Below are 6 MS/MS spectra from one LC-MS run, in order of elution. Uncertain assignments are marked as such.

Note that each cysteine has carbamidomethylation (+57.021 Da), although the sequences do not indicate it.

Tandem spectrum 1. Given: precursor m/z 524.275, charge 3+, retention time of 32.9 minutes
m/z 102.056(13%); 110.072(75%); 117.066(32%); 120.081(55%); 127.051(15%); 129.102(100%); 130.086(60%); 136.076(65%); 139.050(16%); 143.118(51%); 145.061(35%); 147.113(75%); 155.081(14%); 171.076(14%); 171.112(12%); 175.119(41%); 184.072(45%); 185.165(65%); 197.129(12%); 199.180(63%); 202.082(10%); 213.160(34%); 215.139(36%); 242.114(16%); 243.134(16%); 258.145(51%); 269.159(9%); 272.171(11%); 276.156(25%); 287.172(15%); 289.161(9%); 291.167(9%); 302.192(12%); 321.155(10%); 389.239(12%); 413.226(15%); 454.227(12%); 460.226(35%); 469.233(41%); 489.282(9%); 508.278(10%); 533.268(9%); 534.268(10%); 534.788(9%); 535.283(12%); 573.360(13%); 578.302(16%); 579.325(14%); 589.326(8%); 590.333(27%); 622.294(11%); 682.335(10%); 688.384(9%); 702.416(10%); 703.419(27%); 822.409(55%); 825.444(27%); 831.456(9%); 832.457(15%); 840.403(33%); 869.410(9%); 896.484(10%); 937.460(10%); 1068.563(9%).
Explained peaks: y1 +K = 147.11, y2 +E = 276.16, y3 +L = 389.24, y5 +AL = 573.36, y6 +D = 688.38, y7 +H = 825.44, y7²⁺ = 413.23, y8 +A = 896.48, y10 +AT = 1068.56, y10²⁺ = 534.79, y11²⁺ +S = 578.30, b2 +GS = 145.06, b3 +G = 202.08, y1-H2O = 129.10, y1-NH3 = 130.09, y2-H2O = 258.15, b2-H2O = 127.05, b3-H2O = 184.07, a2 = 117.07, imm E = 102.06, imm H = 110.07
Match: GSGLTSATAHDALLEK [high]
Mods: none
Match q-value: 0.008
Observed mass: 1569.803 Da
Cleavage: one end was not made by the enzyme

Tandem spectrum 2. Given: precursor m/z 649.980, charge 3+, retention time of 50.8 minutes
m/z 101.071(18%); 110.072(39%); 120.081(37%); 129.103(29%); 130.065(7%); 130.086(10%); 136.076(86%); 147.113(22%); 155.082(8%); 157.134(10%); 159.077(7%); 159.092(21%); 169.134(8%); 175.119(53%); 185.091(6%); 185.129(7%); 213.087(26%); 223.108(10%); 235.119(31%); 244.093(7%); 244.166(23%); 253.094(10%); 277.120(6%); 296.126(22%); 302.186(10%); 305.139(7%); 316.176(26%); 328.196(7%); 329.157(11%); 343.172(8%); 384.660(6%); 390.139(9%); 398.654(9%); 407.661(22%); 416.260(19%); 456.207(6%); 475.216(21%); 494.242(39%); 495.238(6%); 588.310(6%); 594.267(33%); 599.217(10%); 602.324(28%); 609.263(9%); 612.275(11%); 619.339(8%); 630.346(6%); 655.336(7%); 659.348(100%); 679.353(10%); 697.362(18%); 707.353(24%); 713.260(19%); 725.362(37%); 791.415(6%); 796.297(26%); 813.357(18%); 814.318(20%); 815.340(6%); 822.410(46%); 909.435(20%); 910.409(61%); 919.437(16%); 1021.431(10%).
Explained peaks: y1 +R = 175.12, y4 +AGL = 416.26, y6 +GE = 602.32, y7 +G = 659.35, y9 +SY = 909.44, b2 +HP = 235.12, b5 +VYD = 612.28, b6 +I = 725.36, b7 +P = 822.41, y3-NH3 = 328.20, b3-H2O = 316.18, b5-H2O = 594.27, b6-H2O = 707.35, b8-H2O = 919.44, a6 = 697.36, int PD-CO = 185.09, int PD = 213.09, int GGE = 244.09, int PVYD = 475.22, imm H = 110.07, imm Y = 136.08
Match: HPVYDIPDTSYGGEAGLR picked at isotope +1 [high]
Mods: none
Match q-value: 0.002
Observed mass: 1946.918 Da (M+1 peak)

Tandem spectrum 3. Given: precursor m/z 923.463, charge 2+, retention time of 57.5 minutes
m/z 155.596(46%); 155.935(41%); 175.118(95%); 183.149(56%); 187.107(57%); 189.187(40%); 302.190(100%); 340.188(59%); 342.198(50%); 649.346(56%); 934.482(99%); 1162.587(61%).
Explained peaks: y1 +R = 175.12, y5 = 649.35, y8 +GLD = 934.48, y10 +EV = 1162.59, a2 = 187.11, int PLE = 340.19
Match: VDPLEEEVGLDISHHR picked at isotope +1 [fairly high]
Mods: none
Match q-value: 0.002
Observed mass: 1844.911 Da (M+1 peak)

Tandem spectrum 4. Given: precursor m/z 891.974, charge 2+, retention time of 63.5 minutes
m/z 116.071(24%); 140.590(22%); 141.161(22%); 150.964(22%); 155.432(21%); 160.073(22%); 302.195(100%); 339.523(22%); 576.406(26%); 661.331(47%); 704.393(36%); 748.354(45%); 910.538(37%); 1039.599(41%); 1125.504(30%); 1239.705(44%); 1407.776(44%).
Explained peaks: y8 = 910.54, y9 +E = 1039.60, y11 +SL = 1239.71, y13 +PA = 1407.78, y13²⁺ = 704.39
Match: TSADPASLETHVALLTR picked at isotope +1 [fairly high]
Mods: none
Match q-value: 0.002
Observed mass: 1781.933 Da (M+1 peak)

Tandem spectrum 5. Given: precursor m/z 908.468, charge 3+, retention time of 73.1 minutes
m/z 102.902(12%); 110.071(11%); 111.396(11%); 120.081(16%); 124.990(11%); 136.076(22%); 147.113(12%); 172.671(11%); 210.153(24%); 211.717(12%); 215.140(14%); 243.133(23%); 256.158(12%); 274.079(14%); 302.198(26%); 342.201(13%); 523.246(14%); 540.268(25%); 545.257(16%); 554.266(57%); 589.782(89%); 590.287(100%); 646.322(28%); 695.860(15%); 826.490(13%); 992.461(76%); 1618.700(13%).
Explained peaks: y1 +K = 147.11, y8 = 992.46, b2 +EL = 243.13, b3 +V = 342.20, b10²⁺ = 554.27, b11²⁺ +A = 589.78, b12²⁺ +I = 646.32, b13²⁺ +V = 695.86, b10-H2O²⁺ = 545.26, a2 = 215.14, imm H = 110.07, imm Y = 136.08, b11²⁺ M+1 = 590.29
Match: ELVAYHEAGHAIVGALVPDYDQVQK picked at isotope +1 [fairly high]
Mods: none
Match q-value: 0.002
Observed mass: 2722.382 Da (M+1 peak)

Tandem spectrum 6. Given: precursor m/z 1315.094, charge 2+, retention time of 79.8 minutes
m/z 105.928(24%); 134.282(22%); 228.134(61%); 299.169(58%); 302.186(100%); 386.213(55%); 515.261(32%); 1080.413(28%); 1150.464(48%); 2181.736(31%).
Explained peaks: y4 = 386.21, y5 +E = 515.26, y11 = 1150.46, b2 +IN = 228.13, b3 +A = 299.17
Match: INAVTGTTYYFM[Oxidation]VAGYDNDEPGGR picked at isotope +2 [low]
Observed mass: 2628.173 Da (M+2 peak)

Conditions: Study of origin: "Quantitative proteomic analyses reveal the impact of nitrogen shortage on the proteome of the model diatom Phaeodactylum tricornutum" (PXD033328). Organism of origin: Phaeodactylum tricornutum. Recorded for this sample: strain: Pt1 CCMP2561; material: cells; time: 7 days. Proteolysis was carried out with trypsin. MS instrument: Q Exactive HF | fragmentation: HCD.